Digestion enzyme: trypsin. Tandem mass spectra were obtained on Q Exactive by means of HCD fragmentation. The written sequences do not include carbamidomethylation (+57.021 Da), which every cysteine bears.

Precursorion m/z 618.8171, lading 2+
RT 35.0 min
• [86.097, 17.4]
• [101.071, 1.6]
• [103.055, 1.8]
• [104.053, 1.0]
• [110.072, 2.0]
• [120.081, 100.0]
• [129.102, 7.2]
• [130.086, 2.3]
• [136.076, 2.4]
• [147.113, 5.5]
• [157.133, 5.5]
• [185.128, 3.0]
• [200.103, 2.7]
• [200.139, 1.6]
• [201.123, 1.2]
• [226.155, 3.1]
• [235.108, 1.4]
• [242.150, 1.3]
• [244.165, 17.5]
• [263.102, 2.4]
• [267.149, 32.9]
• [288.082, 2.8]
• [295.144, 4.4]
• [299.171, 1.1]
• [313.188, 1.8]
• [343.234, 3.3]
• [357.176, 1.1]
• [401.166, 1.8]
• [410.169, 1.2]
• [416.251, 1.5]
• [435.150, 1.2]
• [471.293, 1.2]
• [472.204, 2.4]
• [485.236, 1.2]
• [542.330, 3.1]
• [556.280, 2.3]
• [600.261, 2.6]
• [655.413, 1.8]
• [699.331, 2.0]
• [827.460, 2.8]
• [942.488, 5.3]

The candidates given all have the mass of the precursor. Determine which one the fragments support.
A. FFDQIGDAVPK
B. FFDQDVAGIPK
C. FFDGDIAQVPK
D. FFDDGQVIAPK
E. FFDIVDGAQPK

FFDGDIAQVPK, labeled C.

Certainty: very high, 99%
Identified fragments:
86.097,immonium L/I
101.071,immonium Q
120.081,immonium F
129.102,y1-H2O
130.086,y1-NH3
147.113,y1
157.133,int. IA-CO
185.128,int. IA
200.103,int. AQ
226.155,y2-H2O
235.108,int. FD-CO
244.165,y2
263.102,int. FD
267.149,a2
288.082,int. DGD
295.144,b2
299.171,int. AQV
313.188,int. IAQ
343.234,y3
357.176,int. GDIA
401.166,int. DGDI
410.169,b3
435.150,int. FDGD
471.293,y4
542.330,y5
655.413,y6
827.460,y8
942.488,y9